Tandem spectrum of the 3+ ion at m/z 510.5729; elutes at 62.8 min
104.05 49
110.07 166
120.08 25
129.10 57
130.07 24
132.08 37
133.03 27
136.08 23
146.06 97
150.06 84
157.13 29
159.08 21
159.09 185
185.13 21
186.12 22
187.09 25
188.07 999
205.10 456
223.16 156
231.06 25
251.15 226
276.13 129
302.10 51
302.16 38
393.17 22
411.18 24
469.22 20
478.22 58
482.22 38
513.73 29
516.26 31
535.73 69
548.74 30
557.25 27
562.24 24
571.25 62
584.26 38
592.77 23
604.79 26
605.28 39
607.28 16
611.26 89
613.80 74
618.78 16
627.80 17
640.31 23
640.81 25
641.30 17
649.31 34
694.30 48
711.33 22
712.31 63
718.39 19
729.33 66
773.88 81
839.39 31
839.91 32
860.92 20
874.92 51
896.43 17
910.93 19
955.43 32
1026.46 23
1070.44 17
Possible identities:
  HLC(cam)AETKDDALAW | 99%
Chemical formula: C66H100N18O22S | Error: -0.8 ppm | Share of listed intensity explained: 47% | Bonds covered: 10 of 12 | From protein: Pleckstrin homology domain-containing family B member 1 (PLEKHB1, Q9UF11) | Protein's organism: Homo sapiens | Precursor neutral mass: 1528.697 Da | Order not shown by the fragments: H1-L2, K7-D8
Annotation: imm. H 110.07, internal AL-28 157.13, imm. W 159.09, internal AL 185.13, y1-18 187.09, y1 205.10, a2 223.16, internal DD 231.06, b2 251.15, y2 276.13, internal DDA 302.10, b3-18 393.17, b3 411.18, b8-18(2+) 469.22, b8(2+) 478.22, b4 482.22, b9(2+) 535.73, b10-18(2+) 562.24, b10(2+) 571.25, b5 611.26, b11-18(2+) 618.78, b11(2+) 627.80, b6-18 694.30, b6 712.31, b8 955.43

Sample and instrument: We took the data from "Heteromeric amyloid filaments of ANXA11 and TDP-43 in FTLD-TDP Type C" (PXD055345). Sample organism: Homo sapiens. The sample: material: prefrontal cortex, sarkosyl-insoluble filament extract; clinical group: FTLD-TDP type C; extract: sarkosyl-insoluble, chymotrypsin digest; fraction: 2. The peptides result from digestion with chymotrypsin. Instrument = Q Exactive Plus; fragmentation = HCD.